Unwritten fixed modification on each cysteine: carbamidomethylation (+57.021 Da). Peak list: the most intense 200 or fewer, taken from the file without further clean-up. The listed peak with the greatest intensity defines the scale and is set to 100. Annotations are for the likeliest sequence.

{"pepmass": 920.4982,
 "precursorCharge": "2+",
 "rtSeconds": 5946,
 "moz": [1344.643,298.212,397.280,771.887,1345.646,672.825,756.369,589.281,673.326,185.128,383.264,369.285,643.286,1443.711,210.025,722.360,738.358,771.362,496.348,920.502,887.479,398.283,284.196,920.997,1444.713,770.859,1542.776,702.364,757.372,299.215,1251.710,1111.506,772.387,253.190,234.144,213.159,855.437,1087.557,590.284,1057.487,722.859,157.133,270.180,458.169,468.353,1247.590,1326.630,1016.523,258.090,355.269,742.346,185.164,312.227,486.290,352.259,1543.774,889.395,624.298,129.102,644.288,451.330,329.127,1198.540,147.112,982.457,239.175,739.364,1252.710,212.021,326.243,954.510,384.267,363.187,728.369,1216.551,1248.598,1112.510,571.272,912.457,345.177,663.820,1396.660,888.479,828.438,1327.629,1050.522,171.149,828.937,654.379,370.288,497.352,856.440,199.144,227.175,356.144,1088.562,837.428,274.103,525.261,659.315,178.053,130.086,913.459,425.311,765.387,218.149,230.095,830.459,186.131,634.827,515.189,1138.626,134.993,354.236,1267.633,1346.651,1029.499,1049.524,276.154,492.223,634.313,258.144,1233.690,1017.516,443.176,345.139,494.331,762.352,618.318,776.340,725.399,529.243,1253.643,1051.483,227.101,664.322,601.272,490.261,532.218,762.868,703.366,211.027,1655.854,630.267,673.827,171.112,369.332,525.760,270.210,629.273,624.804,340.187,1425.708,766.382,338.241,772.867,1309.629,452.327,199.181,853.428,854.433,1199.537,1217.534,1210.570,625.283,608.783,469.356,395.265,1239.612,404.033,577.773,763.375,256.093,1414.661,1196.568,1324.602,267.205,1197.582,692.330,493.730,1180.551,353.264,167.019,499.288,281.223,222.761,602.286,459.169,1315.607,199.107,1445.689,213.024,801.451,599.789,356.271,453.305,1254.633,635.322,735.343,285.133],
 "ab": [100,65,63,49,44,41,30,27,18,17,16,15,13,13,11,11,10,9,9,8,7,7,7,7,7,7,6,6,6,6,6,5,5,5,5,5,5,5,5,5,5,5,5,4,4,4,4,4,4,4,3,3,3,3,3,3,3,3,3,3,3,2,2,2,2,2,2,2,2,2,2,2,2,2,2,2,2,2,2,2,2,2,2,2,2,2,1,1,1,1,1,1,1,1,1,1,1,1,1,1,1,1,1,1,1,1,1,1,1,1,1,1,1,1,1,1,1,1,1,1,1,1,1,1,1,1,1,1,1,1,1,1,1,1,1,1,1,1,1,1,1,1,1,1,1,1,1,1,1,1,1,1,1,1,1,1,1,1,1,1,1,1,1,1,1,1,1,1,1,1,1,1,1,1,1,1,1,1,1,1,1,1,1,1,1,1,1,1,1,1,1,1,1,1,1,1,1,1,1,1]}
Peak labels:
| m/z | ion |
|---|---|
| 129.10 | y1-18 |
| 130.09 | y1-17 |
| 147.11 | y1 |
| 157.13 | a2 |
| 171.15 | int VV-28 |
| 185.13 | b2 |
| 185.16 | int IV-28 |
| 186.13 | b2 isotope |
| 199.11 | int PE-28 |
| 199.14 | int VV |
| 199.18 | int LI-28 |
| 213.16 | int IV |
| 227.10 | int PE |
| 227.18 | int LI |
| 230.10 | int PC-28 |
| 234.14 | y2 |
| 258.09 | int PC |
| 298.21 | b3 |
| 299.22 | b3 isotope |
| 312.23 | int IVV |
| 326.24 | int LIV |
| 329.13 | int PCA |
| 340.19 | int IPE |
| 345.18 | y3-18 |
| 356.14 | int PEE |
| 363.19 | y3 |
| 369.29 | a4 |
| 370.29 | a4 isotope |
| 397.28 | b4 |
| 398.28 | b4 isotope |
| 425.31 | int LIVV |
| 443.18 | int PEES |
| 458.17 | int PCAE |
| 459.17 | int PCAE isotope |
| 468.35 | a5 |
| 469.36 | a5 isotope |
| 496.35 | b5 |
| 497.35 | b5 isotope |
| 515.19 | int PCAEG |
| 571.27 | y5-18 |
| 589.28 | y5 |
| 590.28 | y5 isotope |
| 624.30 | y11^2+ |
| 624.80 | y11^2+ isotope |
| 643.29 | int PCAEGK |
| 644.29 | int PCAEGK isotope |
| 663.82 | y12-18^2+ |
| 664.32 | y12-18^2+ isotope |
| 672.83 | y12^2+ |
| 673.33 | y12^2+ isotope |
| 673.83 | y12^2+ 2nd isotope |
| 702.36 | y6 |
| 703.37 | y6 isotope |
| 722.36 | y13^2+ |
| 722.86 | y13^2+ isotope |
| 771.89 | y14^2+ |
| 772.39 | y14^2+ isotope |
| 828.44 | y15^2+ |
| 828.94 | y15^2+ isotope |
| 830.46 | y7 |
| 887.48 | y8 |
| 888.48 | y8 isotope |
| 1016.52 | y9 |
| 1087.56 | y10 |
| 1088.56 | y10 isotope |
| 1138.63 | b11 |
| 1233.69 | b12-18 |
| 1247.59 | y11 |
| 1248.60 | y11 isotope |
| 1251.71 | b12 |
| 1252.71 | b12 isotope |
| 1326.63 | y12-18 |
| 1327.63 | y12-18 isotope |
| 1344.64 | y12 |
| 1345.65 | y12 isotope |
| 1346.65 | y12 2nd isotope |
| 1425.71 | y13-18 |
| 1443.71 | y13 |
| 1444.71 | y13 isotope |
| 1542.78 | y14 |
| 1543.77 | y14 isotope |
| 1655.85 | y15 |
Hits:
  ALIVVPCAEGKIPEESK - very strong
Modified residues: only the fixed ones; Elemental formula: C81H138N20O26S; Calculated monoisotopic mass: 1838.9812 Da; Error: +0.4 ppm; Bonds covered: 14 of 16; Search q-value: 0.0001; Organism: Homo sapiens; Observed mass: 1838.982 Da

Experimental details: Organisms in this study: Homo sapiens and Mus musculus. Proteins were digested with trypsin. Spectrometer: Q Exactive.